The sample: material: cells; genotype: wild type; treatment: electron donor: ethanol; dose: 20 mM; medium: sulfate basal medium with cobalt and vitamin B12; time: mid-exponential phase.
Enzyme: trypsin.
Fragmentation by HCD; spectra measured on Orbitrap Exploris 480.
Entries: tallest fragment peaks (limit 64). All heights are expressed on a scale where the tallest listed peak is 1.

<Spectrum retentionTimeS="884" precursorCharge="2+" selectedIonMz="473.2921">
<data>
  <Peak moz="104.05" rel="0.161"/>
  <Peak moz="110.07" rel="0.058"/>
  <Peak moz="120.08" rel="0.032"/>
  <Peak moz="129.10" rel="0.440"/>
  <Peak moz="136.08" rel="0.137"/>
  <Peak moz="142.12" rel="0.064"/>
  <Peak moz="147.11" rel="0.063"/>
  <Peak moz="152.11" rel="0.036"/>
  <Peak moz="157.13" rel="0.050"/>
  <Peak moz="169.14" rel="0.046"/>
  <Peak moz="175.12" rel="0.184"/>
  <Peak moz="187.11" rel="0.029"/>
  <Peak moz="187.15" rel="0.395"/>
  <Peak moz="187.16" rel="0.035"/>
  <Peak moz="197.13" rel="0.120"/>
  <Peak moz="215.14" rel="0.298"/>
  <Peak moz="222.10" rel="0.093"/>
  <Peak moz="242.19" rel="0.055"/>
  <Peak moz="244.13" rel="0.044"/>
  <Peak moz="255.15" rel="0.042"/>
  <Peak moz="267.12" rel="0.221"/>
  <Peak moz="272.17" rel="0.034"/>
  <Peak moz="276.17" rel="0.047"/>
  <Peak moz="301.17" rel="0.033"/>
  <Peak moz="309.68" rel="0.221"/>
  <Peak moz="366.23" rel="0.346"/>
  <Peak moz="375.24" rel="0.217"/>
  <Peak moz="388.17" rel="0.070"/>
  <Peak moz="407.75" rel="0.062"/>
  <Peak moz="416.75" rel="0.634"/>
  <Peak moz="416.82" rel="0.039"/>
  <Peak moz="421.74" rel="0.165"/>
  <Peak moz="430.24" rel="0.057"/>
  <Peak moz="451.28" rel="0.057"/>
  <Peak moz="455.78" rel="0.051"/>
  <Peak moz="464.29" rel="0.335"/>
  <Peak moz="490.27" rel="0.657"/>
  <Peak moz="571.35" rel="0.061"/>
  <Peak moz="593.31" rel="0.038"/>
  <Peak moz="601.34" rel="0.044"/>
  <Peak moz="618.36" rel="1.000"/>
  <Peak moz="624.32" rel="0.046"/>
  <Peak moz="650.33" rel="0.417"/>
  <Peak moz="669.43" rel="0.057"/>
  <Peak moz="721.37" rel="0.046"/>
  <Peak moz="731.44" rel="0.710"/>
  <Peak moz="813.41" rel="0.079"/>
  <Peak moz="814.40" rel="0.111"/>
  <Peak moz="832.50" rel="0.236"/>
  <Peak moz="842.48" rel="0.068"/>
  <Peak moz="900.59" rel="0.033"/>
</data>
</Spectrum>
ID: LTIKDVTR (near certain, 99%)
Modifications: none
Elemental formula: C41H76N12O13
Theoretical neutral mass: 944.5655 Da
Mass error: +4.4 ppm
Backbone bonds with an ion: 7 of 7
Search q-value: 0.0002
Neutral mass: 944.570 Da
Peak annotations:
175.12,y1
187.15,a2
197.13,b2-18
215.14,b2
242.19,internal IK
244.13,internal KD
276.17,y2
301.17,y5-17^2+
309.68,y5^2+
366.23,y6^2+
375.24,y3
407.75,y7-18^2+
416.75,y7^2+
464.29,precursor-18^2+
490.27,y4
571.35,b5
601.34,y5-17
618.36,y5
731.44,y6
832.50,y7